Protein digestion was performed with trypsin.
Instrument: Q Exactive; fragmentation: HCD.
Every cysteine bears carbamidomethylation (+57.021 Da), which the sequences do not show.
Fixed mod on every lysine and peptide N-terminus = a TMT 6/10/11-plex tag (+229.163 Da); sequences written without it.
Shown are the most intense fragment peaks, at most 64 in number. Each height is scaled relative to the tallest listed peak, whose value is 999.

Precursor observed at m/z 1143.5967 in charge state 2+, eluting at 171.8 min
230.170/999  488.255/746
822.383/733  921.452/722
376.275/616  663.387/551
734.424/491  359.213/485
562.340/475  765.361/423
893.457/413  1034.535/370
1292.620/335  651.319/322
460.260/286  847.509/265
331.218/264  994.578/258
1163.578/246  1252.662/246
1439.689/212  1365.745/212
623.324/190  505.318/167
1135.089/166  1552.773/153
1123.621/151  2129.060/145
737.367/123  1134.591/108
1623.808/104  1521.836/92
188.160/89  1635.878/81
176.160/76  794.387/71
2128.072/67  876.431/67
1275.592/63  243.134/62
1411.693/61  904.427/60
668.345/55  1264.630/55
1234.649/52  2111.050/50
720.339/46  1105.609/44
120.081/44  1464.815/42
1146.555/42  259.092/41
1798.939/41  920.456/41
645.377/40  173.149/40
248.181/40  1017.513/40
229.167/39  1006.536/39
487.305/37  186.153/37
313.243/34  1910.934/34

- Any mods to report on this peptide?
  No modification to report.

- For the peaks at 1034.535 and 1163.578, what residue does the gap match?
  Subtraction gives 129.043, which matches the residue mass of glutamate (E) (129.043).

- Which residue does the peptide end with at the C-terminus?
  Residue: lysine (K).

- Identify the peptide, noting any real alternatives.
  EEYNGVIEEFLATGEK (99%)

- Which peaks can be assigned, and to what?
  {"230.170": "whole tag", "488.255": "b2", "822.383": "b5", "921.452": "b6", "376.275": "y1", "663.387": "y4", "734.424": "y5", "359.213": "b1", "562.340": "y3", "765.361": "b4", "893.457": "a6", "1034.535": "b7", "1292.620": "b9", "651.319": "b3", "460.260": "a2", "847.509": "y6", "331.218": "a1", "994.578": "y7", "1163.578": "b8", "1252.662": "y9", "1439.689": "b10", "1365.745": "y10", "623.324": "a3", "505.318": "y2", "1135.089": "prec-NH3++", "1552.773": "b11", "1123.621": "y8", "737.367": "a4", "1134.591": "prec-H2O++", "1623.808": "b12", "1521.836": "y12", "1635.878": "y13", "794.387": "a5", "1275.592": "b9-NH3", "243.134": "internal IE", "1411.693": "a10", "904.427": "b6-NH3", "1264.630": "a9", "1234.649": "y9-H2O", "1105.609": "y8-H2O", "120.081": "immonium F", "1464.815": "y11", "1146.555": "b8-NH3", "259.092": "internal EE", "1798.939": "y14", "645.377": "y4-H2O", "1017.513": "b7-NH3", "1006.536": "a7", "487.305": "y2-H2O", "1910.934": "b15"}

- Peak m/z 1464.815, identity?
  Identity of m/z 1464.815: y11 - the last 11 residues (VIEEFLATGEK), charge 1+.

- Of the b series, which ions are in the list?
  b1, b2, b3, b4, b5, b6, b7, b8, b9, b10, b11, b12 and b15.

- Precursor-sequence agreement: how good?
  m/z calculated: 1143.5989. Resulting error: -1.9 ppm.

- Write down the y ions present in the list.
  y1, y2, y3, y4, y5, y6, y7, y8, y9, y10, y11, y12, y13 and y14.